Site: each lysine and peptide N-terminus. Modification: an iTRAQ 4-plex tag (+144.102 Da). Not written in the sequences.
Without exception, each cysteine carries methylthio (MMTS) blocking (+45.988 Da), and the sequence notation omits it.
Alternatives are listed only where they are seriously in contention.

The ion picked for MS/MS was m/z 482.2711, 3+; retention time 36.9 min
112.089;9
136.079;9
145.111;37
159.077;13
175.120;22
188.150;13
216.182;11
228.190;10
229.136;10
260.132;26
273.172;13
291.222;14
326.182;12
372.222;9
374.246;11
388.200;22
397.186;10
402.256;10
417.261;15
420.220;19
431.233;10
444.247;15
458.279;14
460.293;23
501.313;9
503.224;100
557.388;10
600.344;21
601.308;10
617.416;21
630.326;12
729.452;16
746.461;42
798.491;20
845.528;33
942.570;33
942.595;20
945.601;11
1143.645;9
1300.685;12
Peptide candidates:
  DAGDPVEVAKR, 0.99
PTMs: only the fixed ones
Elemental formula: C56[13C]6H105N17[15N]2O20
Monoisotopic mass: 1443.7925 Da
From protein: Imidazole glycerol phosphate synthase subunit HisF (hisF, B5EQF2)
Location: 28-38
Neutral mass: 1443.791 Da
Peak annotations: {"145.111": "whole tag", "175.120": "y(1)", "260.132": "b(1)", "388.200": "b(3)", "503.224": "b(4)", "617.416": "y(4)", "729.452": "y(5)-NH3", "746.461": "y(5)", "845.528": "y(6)", "942.595": "y(7)"}

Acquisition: Sampled organism(s): Acidithiobacillus ferrooxidans ATCC 53993. The study asks how the biomining acidophile Acidithiobacillus ferrooxidans ATCC 53993 copes with high cadmium concentrations. Cells grown without cadmium, cells adapted to 100 mM CdSO4 and cells given a 60 min shock in 75 mM CdSO4 were compared by iTRAQ 4-plex quantitative proteomics. The three labelled samples were pooled into one mix, which was injected three times as technical replicates. Cells washed, sonicated; proteins precipitated, reduced (TCEP), alkylated (MMTS), trypsin-digested, iTRAQ 4-plex labelled (114 control, 115 adapted 100 mM CdSO4, 116 75 mM CdSO4 shock), pooled; nanoLC C18 250 min gradient, TripleTOF 5600 IDA. Proteolysis: trypsin. Note that the instrument was TripleTOF 5600.